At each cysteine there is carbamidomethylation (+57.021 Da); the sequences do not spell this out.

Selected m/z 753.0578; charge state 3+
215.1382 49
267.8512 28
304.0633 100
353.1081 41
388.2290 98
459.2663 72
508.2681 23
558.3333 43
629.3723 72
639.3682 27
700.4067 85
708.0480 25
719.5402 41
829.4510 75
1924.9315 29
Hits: {"TLLETVVGDEEELEAAVAGGVR": 0.90}
Source protein: Tetratricopeptide repeat-containing protein (TGME49_247000, A0A125YYD1) | Residues: 88-109 | Stretches of unproven order: T1-L2, L3-L13, G19-R22
Fragment ions:
388.2290  y4
459.2663  y5
558.3333  y6
629.3723  y7
700.4067  y8
829.4510  y9
215.1382  b2
639.3682  b6-H2O

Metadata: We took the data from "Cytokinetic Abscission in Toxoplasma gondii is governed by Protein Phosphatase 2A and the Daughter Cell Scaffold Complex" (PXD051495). The specimen is from Toxoplasma gondii. For digestion, trypsin was used. Source instrument: Q Exactive HF.